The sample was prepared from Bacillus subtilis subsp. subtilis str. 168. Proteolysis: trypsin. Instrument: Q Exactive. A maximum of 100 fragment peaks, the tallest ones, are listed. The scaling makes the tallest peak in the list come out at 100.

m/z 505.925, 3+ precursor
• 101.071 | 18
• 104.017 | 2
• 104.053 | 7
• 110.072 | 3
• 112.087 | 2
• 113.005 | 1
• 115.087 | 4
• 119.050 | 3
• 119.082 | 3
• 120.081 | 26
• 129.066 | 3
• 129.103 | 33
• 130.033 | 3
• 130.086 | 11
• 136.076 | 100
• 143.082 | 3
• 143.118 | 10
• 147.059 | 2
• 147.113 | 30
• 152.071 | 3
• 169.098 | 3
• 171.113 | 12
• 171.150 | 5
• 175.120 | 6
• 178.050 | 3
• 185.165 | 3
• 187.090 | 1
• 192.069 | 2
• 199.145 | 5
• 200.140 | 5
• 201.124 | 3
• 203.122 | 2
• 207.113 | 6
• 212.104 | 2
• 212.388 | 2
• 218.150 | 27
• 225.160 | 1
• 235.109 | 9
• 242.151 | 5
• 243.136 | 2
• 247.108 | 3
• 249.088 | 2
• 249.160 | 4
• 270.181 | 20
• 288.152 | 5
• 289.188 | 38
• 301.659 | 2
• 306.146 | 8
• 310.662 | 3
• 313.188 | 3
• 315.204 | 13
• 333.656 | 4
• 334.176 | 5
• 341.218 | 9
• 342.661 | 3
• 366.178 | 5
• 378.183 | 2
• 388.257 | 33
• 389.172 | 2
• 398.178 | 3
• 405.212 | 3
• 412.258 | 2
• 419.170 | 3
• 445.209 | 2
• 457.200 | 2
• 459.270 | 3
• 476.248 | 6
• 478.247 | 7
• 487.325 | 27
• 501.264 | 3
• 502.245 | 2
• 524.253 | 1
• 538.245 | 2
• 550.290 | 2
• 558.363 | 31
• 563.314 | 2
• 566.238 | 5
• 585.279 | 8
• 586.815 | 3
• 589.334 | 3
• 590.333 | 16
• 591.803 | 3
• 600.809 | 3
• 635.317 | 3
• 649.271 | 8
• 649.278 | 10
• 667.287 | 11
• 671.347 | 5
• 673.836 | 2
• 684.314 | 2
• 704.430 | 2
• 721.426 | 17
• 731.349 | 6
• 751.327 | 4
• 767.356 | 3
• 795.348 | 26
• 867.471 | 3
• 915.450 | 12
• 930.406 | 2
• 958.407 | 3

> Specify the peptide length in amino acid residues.
It contains 13 residues.

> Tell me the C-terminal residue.
The residue is lysine (K).

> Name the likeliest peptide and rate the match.
M[+15.9949]DRFTQYAVVAAK - 99%

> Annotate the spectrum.
Q immonium: 101.071
M immonium: 104.053
R-NH3 immonium: 112.087
internal-AA-CO: 115.087
F immonium: 120.081
y1-H2O: 129.103
y1-NH3: 130.086
Y immonium: 136.076
internal-AA: 143.082
internal-AV-CO: 143.118
y1: 147.113
internal-AV: 171.113
internal-VV-CO: 171.150
internal-VV: 199.145
y2-H2O: 200.140
y2-NH3: 201.124
internal-YA-CO: 207.113
y2: 218.150
internal-YA: 235.109
internal-VAA: 242.151
internal-AVV: 270.181
y3: 289.188
internal-YAV: 334.176
internal-AVVA: 341.218
y4: 388.257
b6-H2O(2+): 389.172
b6(2+): 398.178
b3: 419.170
y5: 487.325
b4-CH4SO: 502.245
a4: 538.245
y6: 558.363
b4: 566.238
b5-H2O: 649.278
b5: 667.287
y7: 721.426
b6-CH4SO: 731.349
a6: 767.356
b6: 795.348
b7: 958.407